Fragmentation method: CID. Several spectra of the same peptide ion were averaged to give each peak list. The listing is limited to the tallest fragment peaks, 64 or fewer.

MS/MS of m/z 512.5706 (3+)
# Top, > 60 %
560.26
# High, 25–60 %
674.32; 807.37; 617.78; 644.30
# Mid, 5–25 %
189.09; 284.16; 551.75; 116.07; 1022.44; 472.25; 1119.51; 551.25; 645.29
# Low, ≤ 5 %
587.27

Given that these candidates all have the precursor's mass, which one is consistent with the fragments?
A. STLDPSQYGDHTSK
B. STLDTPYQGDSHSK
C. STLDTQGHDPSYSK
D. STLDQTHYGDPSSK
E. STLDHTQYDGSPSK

STLDPSQYGDHTSK, labeled A.

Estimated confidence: 99%
Fragment ions: 472.25 -> y4, 587.27 -> y5, 644.30 -> y6, 807.37 -> y7, 1022.44 -> y9, 1119.51 -> y10, 560.26 -> y10++, 617.78 -> y11++, 674.32 -> y12++, 189.09 -> b2, 551.25 -> y10-H2O++, 551.75 -> y10-NH3++, 284.16 -> b3-H2O